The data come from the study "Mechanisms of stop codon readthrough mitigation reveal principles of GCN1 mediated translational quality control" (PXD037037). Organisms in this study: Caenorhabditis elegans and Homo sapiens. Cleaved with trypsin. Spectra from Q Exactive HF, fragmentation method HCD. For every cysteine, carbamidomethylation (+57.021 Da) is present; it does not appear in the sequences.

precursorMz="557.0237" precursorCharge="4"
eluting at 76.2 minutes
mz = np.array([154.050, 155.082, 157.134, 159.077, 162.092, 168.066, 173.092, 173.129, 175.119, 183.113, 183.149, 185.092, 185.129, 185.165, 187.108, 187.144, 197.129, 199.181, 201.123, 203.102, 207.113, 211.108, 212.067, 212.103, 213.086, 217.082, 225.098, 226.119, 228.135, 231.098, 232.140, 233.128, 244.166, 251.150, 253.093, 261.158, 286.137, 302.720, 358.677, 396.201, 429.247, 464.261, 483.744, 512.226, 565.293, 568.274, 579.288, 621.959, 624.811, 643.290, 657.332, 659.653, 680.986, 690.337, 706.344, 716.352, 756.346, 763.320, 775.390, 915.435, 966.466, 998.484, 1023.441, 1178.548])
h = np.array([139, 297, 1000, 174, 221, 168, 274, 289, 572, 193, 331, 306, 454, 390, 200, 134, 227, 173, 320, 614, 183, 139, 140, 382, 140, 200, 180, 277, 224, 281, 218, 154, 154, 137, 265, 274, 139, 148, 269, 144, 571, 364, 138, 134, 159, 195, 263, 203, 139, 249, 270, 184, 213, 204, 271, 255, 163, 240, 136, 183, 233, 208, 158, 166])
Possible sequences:
1. ALLNNSHYLHM[Oxidation]AQHDFAAR (confidence 90%)
PTMs: oxidation on M11 | Chemical formula: C97H145N31O28S | Theoretical neutral mass: 2224.0596 Da | From protein: Dihydrolipoyl dehydrogenase, mitochondrial (dld-1, O17953) | Position in protein: 78-96 | Organism: Caenorhabditis elegans | Measured neutral mass: 2224.066 Da
Explained peaks: a2+ = 157.134, y1+ = 175.119, b2+ = 185.129, y6++ = 358.677, y4+ = 464.261, y5+ = 579.288, y16+++ = 643.290, y17+++ = 680.986, y6+ = 716.352, y8+ = 915.435, y9-CH4SO+ = 998.484